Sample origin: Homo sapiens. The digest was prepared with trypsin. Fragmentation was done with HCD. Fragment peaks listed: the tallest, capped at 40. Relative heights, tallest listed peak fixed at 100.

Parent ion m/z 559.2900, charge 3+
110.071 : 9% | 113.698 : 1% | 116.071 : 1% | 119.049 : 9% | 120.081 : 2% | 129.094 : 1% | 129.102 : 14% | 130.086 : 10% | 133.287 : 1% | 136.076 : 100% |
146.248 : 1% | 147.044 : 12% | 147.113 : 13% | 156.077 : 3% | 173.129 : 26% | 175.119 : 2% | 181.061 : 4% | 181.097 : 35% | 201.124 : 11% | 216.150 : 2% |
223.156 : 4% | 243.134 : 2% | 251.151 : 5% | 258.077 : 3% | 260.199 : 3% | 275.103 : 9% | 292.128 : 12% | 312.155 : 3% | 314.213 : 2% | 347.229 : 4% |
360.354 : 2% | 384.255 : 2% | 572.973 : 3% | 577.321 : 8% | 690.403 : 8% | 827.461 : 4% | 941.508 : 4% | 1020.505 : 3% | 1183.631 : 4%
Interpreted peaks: 147.113 is y1 +K; 260.199 is y2 +I; 347.229 is y3 +S; 577.321 is y5 +TE; 690.403 is y6 +L; 827.461 is y7 +H; 941.508 is y8 +N; 1183.631 is y10 +LE; 292.128 is b2 +YQ; 129.102 is y1-18; 130.086 is y1-17; 275.103 is b2-17; 173.129 is internal SI-28; 201.124 is internal SI; 223.156 is internal HL-28; 243.134 is internal LE; 251.151 is internal HL; 110.071 is imm(H); 136.076 is imm(Y)
Peptide matches:
- YQSILENHLTESIK isolated at M+1 (0.55)
- YQSILEN(deam)HLTESIK (0.30)
- something else (0.15)
Protein: Ras-related protein Rab-7b (RAB7B, Q96AH8)
Taxon: Homo sapiens
Observed mass: 1674.848 Da (M+1 peak)